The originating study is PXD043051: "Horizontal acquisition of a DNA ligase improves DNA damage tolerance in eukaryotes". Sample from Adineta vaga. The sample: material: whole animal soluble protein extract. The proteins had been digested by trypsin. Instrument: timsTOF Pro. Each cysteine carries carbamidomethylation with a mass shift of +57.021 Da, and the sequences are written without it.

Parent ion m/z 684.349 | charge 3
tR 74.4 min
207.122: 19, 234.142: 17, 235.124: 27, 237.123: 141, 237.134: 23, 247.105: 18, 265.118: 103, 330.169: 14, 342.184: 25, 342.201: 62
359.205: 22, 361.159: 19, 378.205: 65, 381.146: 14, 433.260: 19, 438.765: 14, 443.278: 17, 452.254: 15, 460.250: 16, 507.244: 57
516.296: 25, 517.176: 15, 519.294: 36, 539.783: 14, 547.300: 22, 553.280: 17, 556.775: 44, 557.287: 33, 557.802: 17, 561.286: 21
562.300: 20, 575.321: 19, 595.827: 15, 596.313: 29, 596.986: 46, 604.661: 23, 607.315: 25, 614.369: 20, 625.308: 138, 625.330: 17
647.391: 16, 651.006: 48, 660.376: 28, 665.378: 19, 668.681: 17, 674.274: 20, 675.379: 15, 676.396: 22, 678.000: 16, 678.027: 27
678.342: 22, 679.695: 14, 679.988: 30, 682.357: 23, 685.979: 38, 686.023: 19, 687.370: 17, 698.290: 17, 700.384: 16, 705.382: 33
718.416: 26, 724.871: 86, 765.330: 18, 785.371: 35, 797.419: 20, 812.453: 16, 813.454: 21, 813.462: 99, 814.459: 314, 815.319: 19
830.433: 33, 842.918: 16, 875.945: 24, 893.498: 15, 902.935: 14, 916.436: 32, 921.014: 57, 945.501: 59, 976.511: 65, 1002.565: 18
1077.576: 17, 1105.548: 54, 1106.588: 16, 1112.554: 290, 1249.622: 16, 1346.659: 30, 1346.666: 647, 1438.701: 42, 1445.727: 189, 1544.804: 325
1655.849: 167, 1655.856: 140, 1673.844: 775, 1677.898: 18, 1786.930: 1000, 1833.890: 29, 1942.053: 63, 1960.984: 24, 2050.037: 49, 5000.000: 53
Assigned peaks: y(15) = 1786.930 | y(14) = 1673.844 | y(11) = 1346.666 | y(13) = 1544.804 | y(9) = 1112.554 | y(12) = 1445.727 | y(14)-H2O = 1655.849 | a(2) = 237.123 | y(10)²⁺ = 625.308 | b(2) = 265.118 | b(3) = 378.205 | internal IEV = 342.201 | b(4) = 507.244 | y(9)²⁺ = 556.775 | y(5) = 519.294 | b(6) = 705.382 | y(15)³⁺ = 596.313 | y(6) = 682.357 | precursor-H2O³⁺ = 678.342 | internal VVPH = 433.260 | b(2)-H2O = 247.105 | b(6)-H2O = 687.370 | y(10) = 1249.622
Best candidate: TYIEVVPHPWFYGSISR (very high, 99%)
Mods: none
Molecular formula: C99H139N23O25
Stretches of unproven order: T1-Y2, P9-F11, G13-R17